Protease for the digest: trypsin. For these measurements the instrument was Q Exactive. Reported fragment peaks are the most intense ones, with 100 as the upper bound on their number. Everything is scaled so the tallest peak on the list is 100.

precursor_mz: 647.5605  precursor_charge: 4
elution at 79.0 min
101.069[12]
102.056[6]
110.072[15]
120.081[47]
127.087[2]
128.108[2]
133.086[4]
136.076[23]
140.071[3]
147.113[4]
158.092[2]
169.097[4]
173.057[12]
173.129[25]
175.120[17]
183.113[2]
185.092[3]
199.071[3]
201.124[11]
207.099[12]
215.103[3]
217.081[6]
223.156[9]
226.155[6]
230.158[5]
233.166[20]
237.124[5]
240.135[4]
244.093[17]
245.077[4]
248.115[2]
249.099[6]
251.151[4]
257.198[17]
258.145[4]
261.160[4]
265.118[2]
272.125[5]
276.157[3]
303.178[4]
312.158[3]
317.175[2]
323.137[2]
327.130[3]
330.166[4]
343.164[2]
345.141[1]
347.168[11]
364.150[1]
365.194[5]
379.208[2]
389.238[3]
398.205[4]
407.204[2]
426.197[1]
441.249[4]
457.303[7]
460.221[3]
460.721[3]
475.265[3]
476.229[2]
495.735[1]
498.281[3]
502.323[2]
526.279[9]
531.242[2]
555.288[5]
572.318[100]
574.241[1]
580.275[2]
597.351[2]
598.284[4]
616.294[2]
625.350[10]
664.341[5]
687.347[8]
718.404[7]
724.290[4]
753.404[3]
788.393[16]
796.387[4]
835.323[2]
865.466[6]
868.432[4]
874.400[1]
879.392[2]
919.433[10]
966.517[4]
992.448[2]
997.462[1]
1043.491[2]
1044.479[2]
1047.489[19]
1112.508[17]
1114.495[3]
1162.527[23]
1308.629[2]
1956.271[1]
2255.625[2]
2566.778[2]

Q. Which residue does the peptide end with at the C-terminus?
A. R, that is, arginine.

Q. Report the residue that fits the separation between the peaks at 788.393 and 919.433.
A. Gap of 131.040 observed, consistent with residue mass 131.040 for methionine (M).

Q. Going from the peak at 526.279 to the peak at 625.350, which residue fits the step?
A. Gap 99.071: valine (V), residue mass 99.068.

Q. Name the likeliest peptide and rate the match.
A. FIQHVQDEDLTVDGAMTDPKGDR
Match confidence: 99%
Alternative assignments: none found

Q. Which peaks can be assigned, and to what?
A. {"imm E": 102.056, "imm H": 110.072, "imm F": 120.081, "y1-NH3": 158.092, "internal DG": 173.057, "internal TV-CO": 173.129, "y1": 175.120, "internal TV-H2O": 183.113, "internal TD-H2O": 199.071, "internal TV": 201.124, "internal VD": 215.103, "internal TD": 217.081, "internal PK": 226.155, "a2": 233.166, "internal QD": 244.093, "internal DE": 245.077, "b2": 261.160, "internal VDG": 272.125, "internal DLT-H2O": 312.158, "internal DLT": 330.166, "internal VQD": 343.164, "y3": 347.168, "internal QHV": 365.194, "internal IQH": 379.208, "internal DPKG": 398.205, "y8²⁺": 460.221, "y4": 475.265, "y9²⁺": 495.735, "a4": 498.281, "b4": 526.279, "y5-NH3": 555.288, "y5": 572.318, "a5": 597.351, "b5": 625.350, "y6": 687.347, "b6": 753.404, "y7": 788.393, "b7": 868.432, "y8": 919.433, "b8": 997.462, "y10": 1047.489, "b9": 1112.508, "y11": 1162.527, "b11-H2O": 1308.629}

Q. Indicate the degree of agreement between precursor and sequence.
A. The theoretical m/z is 647.5578, which gives an error of +4.2 ppm.

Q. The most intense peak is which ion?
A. m/z 572.318 is identified as y5, representing the last 5 residues (PKGDR), charge 1+.